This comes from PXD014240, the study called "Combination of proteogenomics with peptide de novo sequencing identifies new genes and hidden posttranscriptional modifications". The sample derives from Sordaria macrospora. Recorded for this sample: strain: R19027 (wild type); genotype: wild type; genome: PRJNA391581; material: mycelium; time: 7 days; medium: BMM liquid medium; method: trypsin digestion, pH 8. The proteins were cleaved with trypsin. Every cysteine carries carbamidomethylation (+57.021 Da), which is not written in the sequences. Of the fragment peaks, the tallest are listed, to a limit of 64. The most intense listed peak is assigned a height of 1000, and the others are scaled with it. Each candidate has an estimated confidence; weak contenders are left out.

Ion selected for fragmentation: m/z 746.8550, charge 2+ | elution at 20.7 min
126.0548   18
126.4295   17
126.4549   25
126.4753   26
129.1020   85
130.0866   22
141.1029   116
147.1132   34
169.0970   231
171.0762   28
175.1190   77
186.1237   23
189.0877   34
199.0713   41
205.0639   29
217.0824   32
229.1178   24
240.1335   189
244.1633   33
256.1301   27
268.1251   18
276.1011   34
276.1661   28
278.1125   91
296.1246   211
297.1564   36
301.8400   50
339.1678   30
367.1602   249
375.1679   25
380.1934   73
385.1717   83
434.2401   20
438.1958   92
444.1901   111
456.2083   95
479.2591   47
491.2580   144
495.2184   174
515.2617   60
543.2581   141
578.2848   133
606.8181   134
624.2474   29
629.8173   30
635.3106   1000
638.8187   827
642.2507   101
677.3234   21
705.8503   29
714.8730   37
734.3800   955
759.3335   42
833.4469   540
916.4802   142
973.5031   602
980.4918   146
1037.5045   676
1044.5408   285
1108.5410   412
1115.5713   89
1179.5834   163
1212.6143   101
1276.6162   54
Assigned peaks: [(635.31, "y7+"), (734.38, "y8+"), (638.82, "y14++"), (1037.50, "y11+"), (973.50, "y11-CH4SO+"), (833.45, "y9+"), (1108.54, "y12+"), (1044.54, "y12-CH4SO+"), (367.16, "b4-H2O+"), (169.10, "int. PA"), (296.12, "b3-H2O+"), (240.13, "int. PAA"), (495.22, "b6-H2O+"), (1179.58, "y13+"), (980.49, "y10+"), (491.26, "y5+"), (916.48, "y10-CH4SO+"), (543.26, "int. PAAGM[Oxidation]V"), (606.82, "y14-CH4SO++"), (578.28, "y6+"), (141.10, "int. PA-CO"), (444.19, "int. PAAGM[Oxidation]"), (642.25, "b7-H2O+"), (456.21, "b5+"), (438.20, "b5-H2O+"), (385.17, "b4+"), (175.12, "y1+"), (759.33, "b8+"), (199.07, "b2-H2O+"), (297.16, "int. PAAG"), (189.09, "a2+"), (276.10, "int. AGM[Oxidation]"), (217.08, "b2+"), (629.82, "y14-H2O++"), (205.06, "int. GM[Oxidation]"), (276.17, "y2+"), (256.13, "int. SPA"), (375.17, "int. AGM[Oxidation]V"), (434.24, "y4+")]
Possible identities:
* ESPAAGM[Oxidation]VVGSGGTTR | 0.99
Modified residues: oxidation on M7
Chemical formula: C59H101N19O24S
Calculated mass: 1491.6988 Da
Explained intensity: 89%
Source protein: Pentafunctional AROM polypeptide (SMACR_02366, A0A8S8ZL03)
Organism: Sordaria macrospora